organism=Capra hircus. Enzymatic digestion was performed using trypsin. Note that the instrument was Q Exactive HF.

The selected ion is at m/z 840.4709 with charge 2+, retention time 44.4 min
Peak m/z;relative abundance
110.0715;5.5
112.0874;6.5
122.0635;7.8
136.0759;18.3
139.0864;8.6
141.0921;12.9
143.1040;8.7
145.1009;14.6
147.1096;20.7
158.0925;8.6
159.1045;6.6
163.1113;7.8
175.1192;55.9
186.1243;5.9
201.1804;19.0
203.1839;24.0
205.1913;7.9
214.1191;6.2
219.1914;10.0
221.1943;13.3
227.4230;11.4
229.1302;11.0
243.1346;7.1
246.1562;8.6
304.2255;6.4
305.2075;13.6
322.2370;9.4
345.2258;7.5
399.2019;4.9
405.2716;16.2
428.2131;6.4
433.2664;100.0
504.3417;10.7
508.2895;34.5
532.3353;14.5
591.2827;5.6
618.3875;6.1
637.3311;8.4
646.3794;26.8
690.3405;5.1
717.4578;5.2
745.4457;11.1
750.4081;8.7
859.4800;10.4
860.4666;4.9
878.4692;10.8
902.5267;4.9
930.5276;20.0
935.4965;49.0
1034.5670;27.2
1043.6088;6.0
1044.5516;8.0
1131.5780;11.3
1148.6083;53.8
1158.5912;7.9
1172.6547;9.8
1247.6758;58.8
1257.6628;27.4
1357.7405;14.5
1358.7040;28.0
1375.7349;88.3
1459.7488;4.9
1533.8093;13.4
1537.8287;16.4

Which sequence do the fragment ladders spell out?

Converting the precursor at m/z 840.4709 (2+) to neutral mass gives 1678.927 Da.

The y-ion series, read from the C-terminus, with a start of 19.018 (water plus a proton):
y1 175.1192: +156.1014 = R
y2 246.1562: +71.0370 = A
y3 345.2258: +99.0696 = V
y4 508.2895: +163.0637 = Y
y5 637.3311: +129.0416 = E
y6 750.4081: +113.0770 = L/I
y ion 878.4692: +128.0611 = possibly Q, or A + G
y ion 935.4965: +57.0273 = G
y ion 1034.5670: +99.0705 = V
y ion 1148.6083: +114.0413 = N
y ion 1247.6758: +99.0675 = V
From the last y ion to the intact peptide (MH+): 432.26 = Q with the terminal +304.21

b ladder as read from the N-terminus, with a proton (1.007) as the base:
b1 433.2664: +432.2591 = Q with the terminal +304.21
b2 532.3353: +99.0689 = V
b3 646.3794: +114.0441 = N
b4 745.4457: +99.0663 = V
b ion 859.4800: +114.0343 = a mass that would fit N, or G + G
b ion 930.5276: +71.0476 = A
b ion 1043.6088: +113.0812 = L/I
b ion 1172.6547: +129.0459 = E

The complement of y 878.4692 lies 57.01 from b 859.4800: G

The matched sequence, [iTRAQ8plex]-QVNVGGALEYVAR, has a theoretical mass of 1678.931 Da. The masses do not tell L from I, so that choice is not read from the ladders.

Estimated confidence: 99%
Fragment assignments: 112.09 imm R-17; 136.08 imm Y; 158.09 y(1)-17; 175.12 y(1); 186.12 internal VN-28; 214.12 internal VN; 229.13 y(2)-17; 243.13 internal LE; 246.16 y(2); 345.23 y(3); 405.27 a(1); 433.27 b(1); 504.34 a(2); 508.29 y(4); 532.34 b(2); 618.39 a(3); 637.33 y(5); 646.38 b(3); 717.46 a(4); 745.45 b(4); 750.41 y(6); 859.48 b(6); 860.47 y(8)-18; 878.47 y(8); 930.53 b(7); 935.50 y(9); 1034.57 y(10); 1043.61 b(8); 1131.58 y(11)-17; 1148.61 y(11); 1172.65 b(9); 1247.68 y(12)